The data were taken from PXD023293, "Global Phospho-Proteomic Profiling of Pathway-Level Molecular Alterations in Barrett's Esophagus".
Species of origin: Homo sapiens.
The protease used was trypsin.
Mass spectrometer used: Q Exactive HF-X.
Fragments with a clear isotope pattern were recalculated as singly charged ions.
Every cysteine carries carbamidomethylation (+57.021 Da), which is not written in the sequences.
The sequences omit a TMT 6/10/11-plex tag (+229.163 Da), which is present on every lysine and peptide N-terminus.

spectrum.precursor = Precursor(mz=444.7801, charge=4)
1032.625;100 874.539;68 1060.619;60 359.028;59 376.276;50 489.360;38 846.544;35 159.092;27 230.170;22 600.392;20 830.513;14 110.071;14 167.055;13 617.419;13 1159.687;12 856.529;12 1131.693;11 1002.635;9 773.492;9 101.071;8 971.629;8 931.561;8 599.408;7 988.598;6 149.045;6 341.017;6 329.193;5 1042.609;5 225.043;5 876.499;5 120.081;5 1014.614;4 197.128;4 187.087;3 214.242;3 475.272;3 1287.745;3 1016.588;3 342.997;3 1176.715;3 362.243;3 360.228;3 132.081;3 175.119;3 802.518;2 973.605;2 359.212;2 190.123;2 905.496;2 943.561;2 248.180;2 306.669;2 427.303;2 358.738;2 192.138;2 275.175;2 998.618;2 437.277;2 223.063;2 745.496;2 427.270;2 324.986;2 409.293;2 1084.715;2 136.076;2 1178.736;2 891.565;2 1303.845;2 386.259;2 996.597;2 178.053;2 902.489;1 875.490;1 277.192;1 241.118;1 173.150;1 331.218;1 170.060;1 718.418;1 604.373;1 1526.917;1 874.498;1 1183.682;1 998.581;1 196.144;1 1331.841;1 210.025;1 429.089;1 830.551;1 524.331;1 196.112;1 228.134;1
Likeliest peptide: EKGTWVQLK [very strong]
Modified residues: only the fixed ones
Molecular formula: C74[13C]12H141N16[15N]3O20
Calculated mass: 1775.0914 Da
Precursor error: -0.1 ppm
Backbone bonds with an ion: 8 of 8
From protein: Large ribosomal subunit protein eL21 (RPL21, P46778)
Residues whose order the peaks leave open: none
Peak assignments:
101.071 Q immonium
159.092 W immonium
228.134 int. VQ
230.170 cleaved tag
331.218 a1
358.738 b2++
359.212 b1
376.276 y1
489.360 y2
599.408 y3-H2O
600.392 y3-NH3
617.419 y3
745.496 a3
773.492 b3
846.544 a4
856.529 b4-H2O
874.539 b4
1032.625 a5
1042.609 b5-H2O
1060.619 b5
1131.693 a6
1159.687 b6
1287.745 b7